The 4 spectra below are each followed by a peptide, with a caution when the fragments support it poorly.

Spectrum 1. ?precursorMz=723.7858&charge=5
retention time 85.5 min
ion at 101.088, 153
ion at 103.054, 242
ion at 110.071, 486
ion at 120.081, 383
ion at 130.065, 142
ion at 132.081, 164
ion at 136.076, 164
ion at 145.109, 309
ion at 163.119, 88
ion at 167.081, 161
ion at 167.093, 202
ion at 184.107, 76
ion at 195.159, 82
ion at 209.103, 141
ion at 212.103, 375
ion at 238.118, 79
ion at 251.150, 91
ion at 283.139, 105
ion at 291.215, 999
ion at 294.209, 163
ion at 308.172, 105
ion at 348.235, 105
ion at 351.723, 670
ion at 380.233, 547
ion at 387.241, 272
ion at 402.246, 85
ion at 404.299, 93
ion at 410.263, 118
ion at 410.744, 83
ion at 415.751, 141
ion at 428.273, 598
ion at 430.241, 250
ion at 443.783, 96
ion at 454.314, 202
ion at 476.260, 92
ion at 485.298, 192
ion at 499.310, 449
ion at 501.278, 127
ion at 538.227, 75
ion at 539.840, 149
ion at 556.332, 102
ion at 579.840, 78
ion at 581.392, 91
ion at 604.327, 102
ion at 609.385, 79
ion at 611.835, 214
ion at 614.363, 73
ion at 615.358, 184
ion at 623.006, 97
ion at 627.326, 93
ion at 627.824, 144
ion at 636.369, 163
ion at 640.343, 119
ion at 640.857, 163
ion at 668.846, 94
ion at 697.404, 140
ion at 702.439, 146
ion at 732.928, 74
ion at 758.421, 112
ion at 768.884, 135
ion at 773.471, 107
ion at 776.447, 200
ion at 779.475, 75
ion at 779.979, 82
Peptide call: [+144.1021]-IITHPNFN[+0.9840]GNTLDNDIM[+15.9949]LIK[+144.1021]LSSPATLNSR [0.30] / [+144.1021]-YRRPTK[+144.1021]QDSIQWVYNSIESAQEDLQK[+144.1021] [0.15] / [+144.1021]-IITHPNFNGN[+0.9840]TLDNDIM[+15.9949]LIK[+144.1021]LSSPATLNSR [0.05] / something unlisted [0.50]
Annotation, assuming the first:
ion at 101.088, 153 (?)
ion at 103.054, 242 (?)
ion at 110.071, 486 (immonium H)
ion at 120.081, 383 (immonium F)
ion at 130.065, 142 (?)
ion at 132.081, 164 (?)
ion at 136.076, 164 (?)
ion at 145.109, 309 (cleaved tag)
ion at 163.119, 88 (?)
ion at 167.081, 161 (?)
ion at 167.093, 202 (?)
ion at 184.107, 76 (?)
ion at 195.159, 82 (?)
ion at 209.103, 141 (?)
ion at 212.103, 375 (?)
ion at 238.118, 79 (?)
ion at 251.150, 91 (?)
ion at 283.139, 105 (?)
ion at 291.215, 999 (?)
ion at 294.209, 163 (?)
ion at 308.172, 105 (?)
ion at 348.235, 105 (?)
ion at 351.723, 670 (?)
ion at 380.233, 547 (?)
ion at 387.241, 272 (?)
ion at 402.246, 85 (?)
ion at 404.299, 93 (?)
ion at 410.263, 118 (?)
ion at 410.744, 83 (b6(2+))
ion at 415.751, 141 (?)
ion at 428.273, 598 (?)
ion at 430.241, 250 (?)
ion at 443.783, 96 (?)
ion at 454.314, 202 (b3-H2O)
ion at 476.260, 92 (?)
ion at 485.298, 192 (?)
ion at 499.310, 449 (?)
ion at 501.278, 127 (?)
ion at 538.227, 75 (?)
ion at 539.840, 149 (?)
ion at 556.332, 102 (?)
ion at 579.840, 78 (?)
ion at 581.392, 91 (a4)
ion at 604.327, 102 (?)
ion at 609.385, 79 (b4)
ion at 611.835, 214 (?)
ion at 614.363, 73 (?)
ion at 615.358, 184 (?)
ion at 623.006, 97 (?)
ion at 627.326, 93 (b10(2+))
ion at 627.824, 144 (?)
ion at 636.369, 163 (?)
ion at 640.343, 119 (?)
ion at 640.857, 163 (?)
ion at 668.846, 94 (b11-H2O(2+))
ion at 697.404, 140 (?)
ion at 702.439, 146 (?)
ion at 732.928, 74 (?)
ion at 758.421, 112 (y7)
ion at 768.884, 135 (?)
ion at 773.471, 107 (?)
ion at 776.447, 200 (?)
ion at 779.475, 75 (?)
ion at 779.979, 82 (?)

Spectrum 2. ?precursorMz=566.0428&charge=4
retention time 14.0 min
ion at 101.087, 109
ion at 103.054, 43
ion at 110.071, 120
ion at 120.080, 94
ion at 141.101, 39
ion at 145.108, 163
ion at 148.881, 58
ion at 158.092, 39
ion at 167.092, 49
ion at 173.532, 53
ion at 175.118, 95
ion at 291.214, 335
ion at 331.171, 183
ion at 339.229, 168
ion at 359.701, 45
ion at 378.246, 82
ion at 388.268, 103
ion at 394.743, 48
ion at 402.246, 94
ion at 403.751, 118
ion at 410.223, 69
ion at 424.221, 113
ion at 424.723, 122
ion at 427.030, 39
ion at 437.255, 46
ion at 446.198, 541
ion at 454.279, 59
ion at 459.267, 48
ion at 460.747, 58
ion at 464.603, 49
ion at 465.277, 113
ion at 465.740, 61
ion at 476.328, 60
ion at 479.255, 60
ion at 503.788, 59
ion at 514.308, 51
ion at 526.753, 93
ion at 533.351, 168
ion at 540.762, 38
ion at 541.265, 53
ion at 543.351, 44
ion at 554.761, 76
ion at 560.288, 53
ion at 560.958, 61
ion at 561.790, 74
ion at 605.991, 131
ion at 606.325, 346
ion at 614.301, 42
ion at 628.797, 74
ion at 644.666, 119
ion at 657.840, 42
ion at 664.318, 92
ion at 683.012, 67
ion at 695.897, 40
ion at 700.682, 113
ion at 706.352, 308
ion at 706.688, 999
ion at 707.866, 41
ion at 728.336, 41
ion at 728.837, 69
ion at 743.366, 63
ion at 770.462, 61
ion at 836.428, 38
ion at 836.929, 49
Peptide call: [+144.1021]-ADDK[+144.1021]ETC[+57.0215]FAEE[+57.0215]GK[+144.1021]K[+144.1021] [0.45] / something unlisted [0.55]
Annotation:
ion at 101.087, 109 (?)
ion at 103.054, 43 (?)
ion at 110.071, 120 (?)
ion at 120.080, 94 (immonium F)
ion at 141.101, 39 (?)
ion at 145.108, 163 (cleaved tag)
ion at 148.881, 58 (?)
ion at 158.092, 39 (?)
ion at 167.092, 49 (?)
ion at 173.532, 53 (?)
ion at 175.118, 95 (?)
ion at 291.214, 335 (y1)
ion at 331.171, 183 (b2)
ion at 339.229, 168 (?)
ion at 359.701, 45 (b4(2+))
ion at 378.246, 82 (?)
ion at 388.268, 103 (?)
ion at 394.743, 48 (y4-H2O(2+))
ion at 402.246, 94 (?)
ion at 403.751, 118 (y4(2+))
ion at 410.223, 69 (?)
ion at 424.221, 113 (b5(2+))
ion at 424.723, 122 (b5(2+) isotope)
ion at 427.030, 39 (?)
ion at 437.255, 46 (?)
ion at 446.198, 541 (b3)
ion at 454.279, 59 (?)
ion at 459.267, 48 (y5-H2O(2+))
ion at 460.747, 58 (?)
ion at 464.603, 49 (?)
ion at 465.277, 113 (?)
ion at 465.740, 61 (b6-H2O(2+))
ion at 476.328, 60 (?)
ion at 479.255, 60 (?)
ion at 503.788, 59 (y6(2+))
ion at 514.308, 51 (?)
ion at 526.753, 93 (?)
ion at 533.351, 168 (?)
ion at 540.762, 38 (?)
ion at 541.265, 53 (?)
ion at 543.351, 44 (?)
ion at 554.761, 76 (b7(2+))
ion at 560.288, 53 (?)
ion at 560.958, 61 (?)
ion at 561.790, 74 (prec-NH3(4+))
ion at 605.991, 131 (y11(3+))
ion at 606.325, 346 (?)
ion at 614.301, 42 (?)
ion at 628.797, 74 (?)
ion at 644.666, 119 (?)
ion at 657.840, 42 (?)
ion at 664.318, 92 (?)
ion at 683.012, 67 (?)
ion at 695.897, 40 (?)
ion at 700.682, 113 (?)
ion at 706.352, 308 (?)
ion at 706.688, 999 (?)
ion at 707.866, 41 (y9(2+))
ion at 728.336, 41 (b10(2+))
ion at 728.837, 69 (b10(2+) isotope)
ion at 743.366, 63 (?)
ion at 770.462, 61 (?)
ion at 836.428, 38 (?)
ion at 836.929, 49 (?)

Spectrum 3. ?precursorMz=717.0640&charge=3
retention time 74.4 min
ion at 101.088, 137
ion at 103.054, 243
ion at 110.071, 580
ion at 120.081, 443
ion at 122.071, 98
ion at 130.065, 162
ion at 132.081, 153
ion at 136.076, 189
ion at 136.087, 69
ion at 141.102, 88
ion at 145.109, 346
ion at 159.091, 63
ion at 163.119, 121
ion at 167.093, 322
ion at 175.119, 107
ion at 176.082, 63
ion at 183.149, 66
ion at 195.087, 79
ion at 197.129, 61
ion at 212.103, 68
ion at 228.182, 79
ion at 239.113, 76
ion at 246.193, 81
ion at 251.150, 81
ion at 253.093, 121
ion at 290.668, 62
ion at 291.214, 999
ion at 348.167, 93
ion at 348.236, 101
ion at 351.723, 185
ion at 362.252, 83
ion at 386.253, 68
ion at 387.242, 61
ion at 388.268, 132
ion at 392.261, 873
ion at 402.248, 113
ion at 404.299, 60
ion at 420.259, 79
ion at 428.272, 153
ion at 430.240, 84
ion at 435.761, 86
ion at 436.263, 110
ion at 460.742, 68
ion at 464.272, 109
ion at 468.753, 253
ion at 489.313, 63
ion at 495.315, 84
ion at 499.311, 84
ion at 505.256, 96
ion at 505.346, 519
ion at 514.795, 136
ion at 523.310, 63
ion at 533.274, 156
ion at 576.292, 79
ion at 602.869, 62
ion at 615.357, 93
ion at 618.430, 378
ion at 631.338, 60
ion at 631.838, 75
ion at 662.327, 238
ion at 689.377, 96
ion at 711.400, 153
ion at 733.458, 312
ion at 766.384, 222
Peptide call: [+144.1021]-LQHLE[+57.0215]NELTHDIITK[+144.1021] [0.40] / [+144.1021]-LQH[+57.0215]LENELTHDIITK[+144.1021] [0.20] / something unlisted [0.40]
The fragments leave the site open.
Annotation, assuming the first:
ion at 101.088, 137 (?)
ion at 103.054, 243 (?)
ion at 110.071, 580 (immonium H)
ion at 120.081, 443 (?)
ion at 122.071, 98 (?)
ion at 130.065, 162 (?)
ion at 132.081, 153 (?)
ion at 136.076, 189 (?)
ion at 136.087, 69 (?)
ion at 141.102, 88 (?)
ion at 145.109, 346 (cleaved tag)
ion at 159.091, 63 (?)
ion at 163.119, 121 (?)
ion at 167.093, 322 (?)
ion at 175.119, 107 (?)
ion at 176.082, 63 (?)
ion at 183.149, 66 (?)
ion at 195.087, 79 (?)
ion at 197.129, 61 (?)
ion at 212.103, 68 (?)
ion at 228.182, 79 (?)
ion at 239.113, 76 (TH internal)
ion at 246.193, 81 (?)
ion at 251.150, 81 (HL internal)
ion at 253.093, 121 (HD internal)
ion at 290.668, 62 (?)
ion at 291.214, 999 (y1)
ion at 348.167, 93 (?)
ion at 348.236, 101 (?)
ion at 351.723, 185 (?)
ion at 362.252, 83 (?)
ion at 386.253, 68 (b2)
ion at 387.242, 61 (?)
ion at 388.268, 132 (?)
ion at 392.261, 873 (y2)
ion at 402.248, 113 (?)
ion at 404.299, 60 (?)
ion at 420.259, 79 (?)
ion at 428.272, 153 (?)
ion at 430.240, 84 (?)
ion at 435.761, 86 (y6(2+))
ion at 436.263, 110 (?)
ion at 460.742, 68 (?)
ion at 464.272, 109 (?)
ion at 468.753, 253 (b6(2+))
ion at 489.313, 63 (?)
ion at 495.315, 84 (a3)
ion at 499.311, 84 (?)
ion at 505.256, 96 (?)
ion at 505.346, 519 (y3)
ion at 514.795, 136 (?)
ion at 523.310, 63 (b3)
ion at 533.274, 156 (b7(2+))
ion at 576.292, 79 (?)
ion at 602.869, 62 (?)
ion at 615.357, 93 (?)
ion at 618.430, 378 (y4)
ion at 631.338, 60 (b9-H2O(2+))
ion at 631.838, 75 (b9-H2O(2+) isotope)
ion at 662.327, 238 (?)
ion at 689.377, 96 (?)
ion at 711.400, 153 (?)
ion at 733.458, 312 (y5)
ion at 766.384, 222 (b11(2+))

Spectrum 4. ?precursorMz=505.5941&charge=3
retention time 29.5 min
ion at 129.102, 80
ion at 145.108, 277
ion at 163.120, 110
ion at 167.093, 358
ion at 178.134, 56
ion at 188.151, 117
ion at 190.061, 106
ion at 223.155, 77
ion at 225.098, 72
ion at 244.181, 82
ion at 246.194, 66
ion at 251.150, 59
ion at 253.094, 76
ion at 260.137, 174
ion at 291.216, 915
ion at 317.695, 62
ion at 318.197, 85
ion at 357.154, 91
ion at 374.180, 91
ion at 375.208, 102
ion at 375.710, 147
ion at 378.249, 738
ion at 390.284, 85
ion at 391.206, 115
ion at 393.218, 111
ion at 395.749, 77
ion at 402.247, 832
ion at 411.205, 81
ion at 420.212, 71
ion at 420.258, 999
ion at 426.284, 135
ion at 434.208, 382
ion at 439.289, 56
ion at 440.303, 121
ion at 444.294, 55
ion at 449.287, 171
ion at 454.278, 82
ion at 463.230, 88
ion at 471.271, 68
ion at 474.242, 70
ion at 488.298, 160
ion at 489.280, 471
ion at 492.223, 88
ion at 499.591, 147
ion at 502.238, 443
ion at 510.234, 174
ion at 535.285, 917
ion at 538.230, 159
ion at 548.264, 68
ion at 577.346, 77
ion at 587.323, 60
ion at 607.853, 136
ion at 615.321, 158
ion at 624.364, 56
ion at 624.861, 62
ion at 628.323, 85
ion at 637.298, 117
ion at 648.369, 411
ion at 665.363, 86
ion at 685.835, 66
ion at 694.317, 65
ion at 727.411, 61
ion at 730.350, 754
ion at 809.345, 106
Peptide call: [+144.1021]-N[+0.9840]NQIDHIDEK[+144.1021] [0.99]
Annotation:
ion at 129.102, 80 (?)
ion at 145.108, 277 (cleaved tag)
ion at 163.120, 110 (?)
ion at 167.093, 358 (?)
ion at 178.134, 56 (?)
ion at 188.151, 117 (?)
ion at 190.061, 106 (?)
ion at 223.155, 77 (HI-CO internal)
ion at 225.098, 72 (DH-CO internal)
ion at 244.181, 82 (?)
ion at 246.194, 66 (?)
ion at 251.150, 59 (HI internal)
ion at 253.094, 76 (DH internal)
ion at 260.137, 174 (b1)
ion at 291.216, 915 (y1)
ion at 317.695, 62 (?)
ion at 318.197, 85 (?)
ion at 357.154, 91 (b2-NH3)
ion at 374.180, 91 (b2)
ion at 375.208, 102 (?)
ion at 375.710, 147 (?)
ion at 378.249, 738 (?)
ion at 390.284, 85 (?)
ion at 391.206, 115 (?)
ion at 393.218, 111 (y5(2+))
ion at 395.749, 77 (?)
ion at 402.247, 832 (y2-H2O)
ion at 411.205, 81 (?)
ion at 420.212, 71 (?)
ion at 420.258, 999 (y2)
ion at 426.284, 135 (?)
ion at 434.208, 382 (b6(2+))
ion at 439.289, 56 (?)
ion at 440.303, 121 (?)
ion at 444.294, 55 (?)
ion at 449.287, 171 (?)
ion at 454.278, 82 (?)
ion at 463.230, 88 (?)
ion at 471.271, 68 (?)
ion at 474.242, 70 (a3)
ion at 488.298, 160 (?)
ion at 489.280, 471 (?)
ion at 492.223, 88 (?)
ion at 499.591, 147 (prec-H2O(3+))
ion at 502.238, 443 (b3)
ion at 510.234, 174 (?)
ion at 535.285, 917 (y3)
ion at 538.230, 159 (?)
ion at 548.264, 68 (b8(2+))
ion at 577.346, 77 (?)
ion at 587.323, 60 (?)
ion at 607.853, 136 (?)
ion at 615.321, 158 (b4)
ion at 624.364, 56 (?)
ion at 624.861, 62 (?)
ion at 628.323, 85 (y9(2+))
ion at 637.298, 117 (?)
ion at 648.369, 411 (y4)
ion at 665.363, 86 (?)
ion at 685.835, 66 (?)
ion at 694.317, 65 (?)
ion at 727.411, 61 (?)
ion at 730.350, 754 (b5)
ion at 809.345, 106 (?)

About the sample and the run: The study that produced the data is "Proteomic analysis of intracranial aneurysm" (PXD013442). Sample organism: Homo sapiens. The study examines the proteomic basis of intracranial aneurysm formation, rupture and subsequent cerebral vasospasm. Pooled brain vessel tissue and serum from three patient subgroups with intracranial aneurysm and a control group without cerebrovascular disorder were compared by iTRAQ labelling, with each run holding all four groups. Sample details: material: brain vessel tissue; groups in itraq mix: control and three intracranial aneurysm subgroups (pooled). Digestion of the proteins employed trypsin. MS instrument: LTQ Orbitrap | fragmentation: HCD.